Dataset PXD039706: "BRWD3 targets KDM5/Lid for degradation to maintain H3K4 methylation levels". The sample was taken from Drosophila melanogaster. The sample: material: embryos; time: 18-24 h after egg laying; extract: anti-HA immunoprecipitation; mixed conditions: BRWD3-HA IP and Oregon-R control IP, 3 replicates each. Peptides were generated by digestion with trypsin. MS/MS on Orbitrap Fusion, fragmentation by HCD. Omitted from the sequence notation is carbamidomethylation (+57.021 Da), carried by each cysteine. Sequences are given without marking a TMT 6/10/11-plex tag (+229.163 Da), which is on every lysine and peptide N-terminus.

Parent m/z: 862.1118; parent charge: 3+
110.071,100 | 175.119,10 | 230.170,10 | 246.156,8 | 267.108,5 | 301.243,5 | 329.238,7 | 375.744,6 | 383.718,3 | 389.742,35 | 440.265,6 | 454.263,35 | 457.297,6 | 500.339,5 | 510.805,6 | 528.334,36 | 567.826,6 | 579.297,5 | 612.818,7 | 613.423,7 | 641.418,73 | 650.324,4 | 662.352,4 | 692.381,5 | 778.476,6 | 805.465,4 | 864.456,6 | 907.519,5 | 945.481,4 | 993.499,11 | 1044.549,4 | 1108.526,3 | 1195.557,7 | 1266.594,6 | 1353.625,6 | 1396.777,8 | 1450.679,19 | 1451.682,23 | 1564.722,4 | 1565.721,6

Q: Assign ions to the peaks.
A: y1 +R (175.12) | y2 +A (246.16) | y5 +FQE (650.32) | y7 +TL (864.46) | y8 +E (993.50) | y9 +D (1108.53) | y10 +S (1195.56) | y11 +A (1266.59) | y12 +S (1353.63) | y13 +P (1450.68) | y14 +N (1564.72) | b1 +V (329.24) | b3 +AG (457.30) | b4 +A (528.33) | b5 +L (641.42) | b6 +H (778.48) | b6^2 (389.74) | b7 +E (907.52) | b7^2 (454.26) | b8^2 +L (510.81) | b9^2 +N (567.83) | a1 (301.24) | a4 (500.34) | a5 (613.42) | internal-HE (267.11) | imm(H) (110.07) | intact tag (230.17) | y13 13C (1451.68) | y14 13C (1565.72)

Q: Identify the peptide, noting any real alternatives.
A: VAGALHELNPSASDETLFQEAR
Est. probability: 99%